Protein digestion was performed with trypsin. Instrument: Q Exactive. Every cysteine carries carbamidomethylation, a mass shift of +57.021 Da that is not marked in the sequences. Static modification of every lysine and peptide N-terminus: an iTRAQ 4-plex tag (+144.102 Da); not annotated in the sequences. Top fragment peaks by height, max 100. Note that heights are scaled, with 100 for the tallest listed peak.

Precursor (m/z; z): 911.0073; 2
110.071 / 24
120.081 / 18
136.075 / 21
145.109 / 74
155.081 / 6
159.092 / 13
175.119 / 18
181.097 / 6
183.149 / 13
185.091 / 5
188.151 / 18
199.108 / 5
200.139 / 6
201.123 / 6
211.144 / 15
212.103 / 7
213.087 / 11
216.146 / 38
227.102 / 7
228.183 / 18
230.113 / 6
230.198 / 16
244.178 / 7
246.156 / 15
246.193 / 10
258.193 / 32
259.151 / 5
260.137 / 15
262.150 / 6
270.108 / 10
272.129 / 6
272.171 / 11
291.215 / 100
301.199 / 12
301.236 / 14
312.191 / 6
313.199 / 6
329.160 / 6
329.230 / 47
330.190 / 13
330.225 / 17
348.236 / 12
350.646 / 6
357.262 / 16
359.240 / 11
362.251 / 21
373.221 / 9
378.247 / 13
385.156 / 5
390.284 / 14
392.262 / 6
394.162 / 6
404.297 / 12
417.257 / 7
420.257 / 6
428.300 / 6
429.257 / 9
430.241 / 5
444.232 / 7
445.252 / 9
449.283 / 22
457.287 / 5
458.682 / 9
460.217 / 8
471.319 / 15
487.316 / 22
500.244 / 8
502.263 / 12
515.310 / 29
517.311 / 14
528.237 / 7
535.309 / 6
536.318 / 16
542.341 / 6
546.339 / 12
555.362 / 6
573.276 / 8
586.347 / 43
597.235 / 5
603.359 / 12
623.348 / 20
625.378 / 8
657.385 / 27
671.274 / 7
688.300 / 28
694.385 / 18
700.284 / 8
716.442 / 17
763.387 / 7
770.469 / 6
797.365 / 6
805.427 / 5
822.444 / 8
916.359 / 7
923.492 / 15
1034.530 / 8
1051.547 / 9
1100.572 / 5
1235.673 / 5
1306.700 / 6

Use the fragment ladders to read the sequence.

The precursor m/z of 911.0073 at charge 2+ translates to a neutral mass of 1820.000 Da.

y ions: C-terminus first, starting mass water plus a proton (19.018):
y1 291.215: +272.197 = K(+144.10)
y2 362.251: +71.036 = A
y3 449.283: +87.032 = S
y4 536.318: +87.035 = S
y5 623.348: +87.030 = S
y6 694.385: +71.037 = A
y7 822.444: +128.059 = Q
y8 923.492: +101.048 = T
y9 1051.547: +128.055 = Q
y11 1235.673: +184.126 = possibly A + L/I
y12 1306.700: +71.027 = A
From the end of the y ladder to the whole peptide (MH+): 514.31 = unidentified residues

b ladder, starting at 1.007 for a proton, read from the N-terminus:
b1 216.146: +215.139 = A with the terminal +144.10
b2 329.230: +113.084 = L/I
b3 515.310: +186.080 = W
b4 586.347: +71.037 = A
b5 657.385: +71.038 = A
b6 770.469: +113.084 = L/I

The peptide AIWAALQTQASSSAK is the match, with a theoretical mass of 1820.004 Da. Telling L from I takes more than these masses.

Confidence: confident
Interpreted peaks:
291.215 y1
145.109 tag ion
329.230 b2
586.347 b4
216.146 b1
515.310 b3
657.385 b5
449.283 y3
487.316 a3
362.251 y2
623.348 y5
188.151 a1
694.385 y6
536.318 y4
923.492 y8
301.236 a2
159.092 imm W
1051.547 y9
822.444 y7
1034.530 y9-NH3
770.469 b6
329.160 int. WAA
1306.700 y12
1235.673 y11